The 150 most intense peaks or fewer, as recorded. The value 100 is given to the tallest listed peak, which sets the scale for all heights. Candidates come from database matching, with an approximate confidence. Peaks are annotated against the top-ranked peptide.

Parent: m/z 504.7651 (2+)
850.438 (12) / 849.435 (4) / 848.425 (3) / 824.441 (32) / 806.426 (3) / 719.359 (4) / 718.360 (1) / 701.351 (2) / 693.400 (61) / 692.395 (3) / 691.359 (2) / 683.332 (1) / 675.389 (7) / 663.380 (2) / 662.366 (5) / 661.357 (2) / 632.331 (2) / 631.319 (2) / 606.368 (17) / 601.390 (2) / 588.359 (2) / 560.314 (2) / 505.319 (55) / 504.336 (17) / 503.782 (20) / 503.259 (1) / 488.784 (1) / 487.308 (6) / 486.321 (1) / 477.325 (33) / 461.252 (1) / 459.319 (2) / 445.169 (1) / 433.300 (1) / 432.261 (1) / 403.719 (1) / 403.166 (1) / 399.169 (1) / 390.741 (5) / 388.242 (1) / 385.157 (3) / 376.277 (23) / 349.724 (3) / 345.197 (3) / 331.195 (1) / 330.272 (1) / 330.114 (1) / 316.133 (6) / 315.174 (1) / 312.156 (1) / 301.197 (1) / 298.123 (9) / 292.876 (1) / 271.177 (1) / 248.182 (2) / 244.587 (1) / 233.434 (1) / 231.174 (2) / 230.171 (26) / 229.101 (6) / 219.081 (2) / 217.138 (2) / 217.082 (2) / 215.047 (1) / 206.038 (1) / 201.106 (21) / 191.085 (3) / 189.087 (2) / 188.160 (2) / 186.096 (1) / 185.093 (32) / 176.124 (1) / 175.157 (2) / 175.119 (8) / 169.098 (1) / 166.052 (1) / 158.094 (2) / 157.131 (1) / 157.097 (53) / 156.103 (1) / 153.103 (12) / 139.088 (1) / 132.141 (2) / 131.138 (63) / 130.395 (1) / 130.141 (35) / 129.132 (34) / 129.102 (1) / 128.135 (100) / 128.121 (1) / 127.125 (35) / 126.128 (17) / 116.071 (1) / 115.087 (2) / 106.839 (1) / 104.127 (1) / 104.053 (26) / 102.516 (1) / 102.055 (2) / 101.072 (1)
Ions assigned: y1 +K[TMT6plex] 376.277, y2 +T 477.325, y3 +E 606.368, y4 +S 693.400, y5 +M 824.441, y6^2+ +P 461.252, b2 +SP 185.093, b3 +M 316.133, b4 +S 403.166, y2-H2O 459.319, y3-H2O 588.359, y4-H2O 675.389, y5-H2O 806.426, y5-H2O^2+ 403.719, b3-H2O 298.123, b4-H2O 385.157, a2 157.097, int(SE-CO) 189.087, int(MS-CO) 191.085, int(PM-CO) 201.106, int(SE) 217.082, int(MS) 219.081, int(PM) 229.101, E immonium 102.055, M immonium 104.053, whole tag 230.171, tag reporter 126.128, tag reporter 127.125, tag reporter 128.121, tag reporter 128.135, tag reporter 129.132, tag reporter 130.141, tag reporter 131.138, tag reporter isotope 132.141, b2 isotope 186.096, whole tag isotope 231.174
Sequences that fit:
- SPMSETK[TMT6plex], 99%
PTMs: a TMT 6/10/11-plex tag on K7
Formula: C39[13C]4H74N9[15N]O15S
Calculated mass: 1007.5160 Da
Mass error: -0.4 ppm
From protein: Neuroplastin (Nptn, P97300)
Protein positions: 36-42
Species: Mus musculus
Observed mass: 1007.516 Da
Order not shown by the fragments: none

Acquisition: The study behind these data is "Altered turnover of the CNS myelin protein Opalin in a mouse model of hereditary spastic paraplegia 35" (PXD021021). The sample derives from Mus musculus. Recorded for this sample: material: brain myelin; mixed conditions: wild type and FA2H knockout at 6, 13 and 17 months. Protein digestion was performed with trypsin. Acquired on LTQ Orbitrap Velos. Note that fragments of known charge are reported as if singly charged.